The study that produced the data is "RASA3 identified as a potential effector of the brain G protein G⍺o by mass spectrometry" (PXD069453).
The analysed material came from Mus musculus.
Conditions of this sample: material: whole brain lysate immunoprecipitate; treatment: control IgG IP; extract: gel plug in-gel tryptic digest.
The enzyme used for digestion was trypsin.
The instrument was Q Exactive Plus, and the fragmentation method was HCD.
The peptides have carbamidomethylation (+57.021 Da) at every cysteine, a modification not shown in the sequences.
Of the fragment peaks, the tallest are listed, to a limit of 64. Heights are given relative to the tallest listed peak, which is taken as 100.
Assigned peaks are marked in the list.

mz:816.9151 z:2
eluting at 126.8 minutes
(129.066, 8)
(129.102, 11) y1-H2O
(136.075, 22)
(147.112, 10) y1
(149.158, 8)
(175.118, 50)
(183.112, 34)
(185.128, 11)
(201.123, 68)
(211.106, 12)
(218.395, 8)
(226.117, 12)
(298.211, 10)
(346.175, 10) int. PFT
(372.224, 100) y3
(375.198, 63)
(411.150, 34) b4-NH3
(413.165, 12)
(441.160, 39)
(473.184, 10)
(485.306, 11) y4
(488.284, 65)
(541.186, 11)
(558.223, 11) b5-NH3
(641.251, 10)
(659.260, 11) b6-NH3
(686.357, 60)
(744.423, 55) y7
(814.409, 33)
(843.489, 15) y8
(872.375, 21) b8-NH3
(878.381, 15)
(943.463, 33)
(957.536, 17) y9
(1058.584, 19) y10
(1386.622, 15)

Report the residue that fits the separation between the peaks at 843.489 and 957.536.
The gap equals 114.047 and corresponds to asparagine (N), which has a residue mass of 114.043.

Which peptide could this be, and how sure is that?
QSDPFTNVTASLPQK [0.99]

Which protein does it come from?
Rab11 family-interacting protein 2 (Rab11fip2, G3XA57), residues 300 to 314.

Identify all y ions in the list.
y1, y3, y4, y7, y8, y9 and y10.